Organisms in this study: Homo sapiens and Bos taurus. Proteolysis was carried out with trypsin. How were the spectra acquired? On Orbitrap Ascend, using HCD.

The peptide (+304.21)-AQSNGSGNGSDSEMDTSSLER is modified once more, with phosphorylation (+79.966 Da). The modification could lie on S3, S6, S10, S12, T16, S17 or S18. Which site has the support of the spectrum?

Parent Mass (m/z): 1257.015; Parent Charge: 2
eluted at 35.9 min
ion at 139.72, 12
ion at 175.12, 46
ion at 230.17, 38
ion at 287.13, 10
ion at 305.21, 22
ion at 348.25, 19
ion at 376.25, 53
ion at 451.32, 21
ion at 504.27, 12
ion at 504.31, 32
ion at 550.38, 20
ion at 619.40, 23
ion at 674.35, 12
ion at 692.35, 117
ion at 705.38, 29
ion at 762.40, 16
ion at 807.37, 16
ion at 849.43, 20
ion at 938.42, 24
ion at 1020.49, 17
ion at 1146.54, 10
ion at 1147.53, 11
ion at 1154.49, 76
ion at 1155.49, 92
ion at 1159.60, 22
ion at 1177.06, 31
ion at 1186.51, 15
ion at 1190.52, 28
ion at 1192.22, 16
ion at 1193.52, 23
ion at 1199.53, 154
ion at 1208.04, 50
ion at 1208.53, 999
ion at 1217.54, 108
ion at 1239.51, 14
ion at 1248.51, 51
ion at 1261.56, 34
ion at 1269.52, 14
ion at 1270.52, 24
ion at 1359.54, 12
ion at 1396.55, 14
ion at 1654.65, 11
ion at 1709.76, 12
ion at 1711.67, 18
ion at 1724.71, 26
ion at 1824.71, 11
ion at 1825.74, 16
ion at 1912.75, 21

Modified at S10: (+304.21)-AQSNGSGNGS(+79.97)DSEMDTSSLER. S10 fits y10 at 1154.49, y11 at 1269.52 and b11 at 1359.54; the alternative, S12, fails to. A modification at S10 accounts for b6 at 849.43 and b8 at 1020.49, whereas one at S6 does not. For y6 at 692.35, y8 at 938.42 and y10 at 1154.49, S10 gives a match and placement on T16 gives none.

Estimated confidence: 0.98
Ions assigned:
m/z 175.12: y1 +R
m/z 692.35: y6
m/z 807.37: y7 +D
m/z 938.42: y8 +M
m/z 1154.49: y10 +SE
m/z 1269.52: y11 +D
m/z 376.25: b1 +(+304.21)-A
m/z 705.38: b4 +QSN
m/z 762.40: b5 +G
m/z 849.43: b6 +S
m/z 1020.49: b8 +GN
m/z 1359.54: b11 +GS(+79.97)D
m/z 287.13: y2-NH3
m/z 674.35: y6-H2O
m/z 1824.71: y18-H3PO4
m/z 1146.54: b10-H3PO4
m/z 1261.56: b11-H3PO4
m/z 348.25: a1
m/z 1248.51: precursor-NH3^2+
m/z 305.21: cleaved tag
m/z 1147.53: b10-H3PO4 13C
m/z 1155.49: y10 13C